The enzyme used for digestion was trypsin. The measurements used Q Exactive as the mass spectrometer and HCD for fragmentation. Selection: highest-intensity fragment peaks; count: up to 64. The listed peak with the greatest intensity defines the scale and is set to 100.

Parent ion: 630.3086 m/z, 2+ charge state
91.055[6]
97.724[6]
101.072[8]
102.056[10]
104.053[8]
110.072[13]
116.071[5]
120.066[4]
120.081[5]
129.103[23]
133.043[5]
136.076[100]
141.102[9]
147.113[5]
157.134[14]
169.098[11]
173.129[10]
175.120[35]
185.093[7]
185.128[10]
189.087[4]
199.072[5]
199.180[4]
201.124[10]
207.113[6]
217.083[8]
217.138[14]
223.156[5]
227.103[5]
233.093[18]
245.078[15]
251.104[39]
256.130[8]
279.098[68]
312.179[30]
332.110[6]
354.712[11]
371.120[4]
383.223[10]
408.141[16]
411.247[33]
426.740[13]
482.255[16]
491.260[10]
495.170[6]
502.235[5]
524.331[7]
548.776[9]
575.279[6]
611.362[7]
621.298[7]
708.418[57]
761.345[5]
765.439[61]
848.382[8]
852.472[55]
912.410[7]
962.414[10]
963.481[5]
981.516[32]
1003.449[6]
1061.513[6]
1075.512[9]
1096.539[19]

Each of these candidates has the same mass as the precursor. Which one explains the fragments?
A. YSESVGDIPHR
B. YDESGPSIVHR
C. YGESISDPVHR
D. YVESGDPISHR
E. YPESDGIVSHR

B - YDESGPSIVHR. How many b and y ions does each candidate match? 5 for A, 18 for B, 5 for C, 4 for D and 5 for E.

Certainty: 99%
Peak labels:
136.076 → Y immonium
279.098 → b2
765.439 → y7
708.418 → y6
852.472 → y8
251.104 → a2
175.120 → y1
411.247 → y3
981.516 → y9
312.179 → y2
1096.539 → y10
408.141 → b3
482.255 → y9-H2O 2+
245.078 → DE internal
110.072 → H immonium
426.740 → y8 2+
354.712 → y6 2+
102.056 → E immonium
201.124 → SI internal
173.129 → SI-CO internal
491.260 → y9 2+
383.223 → y7 2+
548.776 → y10 2+
217.083 → ES internal
524.331 → y4
611.362 → y5
621.298 → p-H2O 2+
185.093 → PS internal
332.110 → DES internal
495.170 → b4
199.072 → ES-H2O internal
189.087 → ES-CO internal